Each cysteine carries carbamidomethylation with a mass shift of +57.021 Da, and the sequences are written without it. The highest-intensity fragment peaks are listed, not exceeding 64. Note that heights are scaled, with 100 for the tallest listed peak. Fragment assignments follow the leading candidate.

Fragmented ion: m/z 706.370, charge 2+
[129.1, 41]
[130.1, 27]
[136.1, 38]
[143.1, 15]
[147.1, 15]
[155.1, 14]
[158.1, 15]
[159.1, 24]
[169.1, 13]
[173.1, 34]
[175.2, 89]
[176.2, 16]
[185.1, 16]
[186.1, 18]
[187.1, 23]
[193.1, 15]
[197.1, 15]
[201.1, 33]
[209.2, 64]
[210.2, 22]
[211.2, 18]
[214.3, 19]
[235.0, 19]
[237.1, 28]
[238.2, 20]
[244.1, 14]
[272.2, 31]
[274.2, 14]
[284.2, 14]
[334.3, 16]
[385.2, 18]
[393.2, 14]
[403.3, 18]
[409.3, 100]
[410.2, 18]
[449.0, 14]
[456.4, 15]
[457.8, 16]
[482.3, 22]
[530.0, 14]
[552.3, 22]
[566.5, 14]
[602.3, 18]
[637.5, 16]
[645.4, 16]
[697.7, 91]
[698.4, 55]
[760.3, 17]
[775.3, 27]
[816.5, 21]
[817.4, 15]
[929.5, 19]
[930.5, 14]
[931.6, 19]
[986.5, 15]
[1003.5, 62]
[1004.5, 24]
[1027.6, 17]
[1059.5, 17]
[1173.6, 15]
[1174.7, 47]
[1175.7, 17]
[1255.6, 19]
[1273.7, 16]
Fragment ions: 175.2 (y1) | 409.3 (y3) | 637.5 (y5) | 1027.6 (y9) | 1255.6 (y11) | 385.2 (b3) | 456.4 (b4) | 775.3 (b7) | 1003.5 (b9) | 158.1 (y1-NH3) | 602.3 (b5-NH3) | 986.5 (b9-NH3) | 129.1 (a1) | 697.7 (precursor-H2O²⁺) | 136.1 (immonium Y) | 410.2 (y3 M+1) | 1004.5 (b9 M+1)
Hits:
1. RVEAYVGLDSFR [99%]
Calculated mass: 1410.7256 Da; Share of listed intensity explained: 39%; Backbone bonds with an ion: 6 of 11; From protein: Alanine--tRNA ligase (alaS, A0QWQ4); Stretches of unproven order: V2-E3, Y5-G7, L8-D9, S10-F11

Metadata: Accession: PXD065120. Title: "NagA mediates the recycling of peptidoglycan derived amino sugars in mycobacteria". Sampled organism(s): Mycolicibacterium smegmatis. Experimental condition: material: whole cells; medium: Middlebrook 7H9; time: mid-exponential phase (OD600 0.8); genotype: nagA deletion mutant. The protease here was trypsin. Instrument for these spectra: Orbitrap Fusion. Low-resolution MS/MS; allow 0.5 m/z on fragment masses.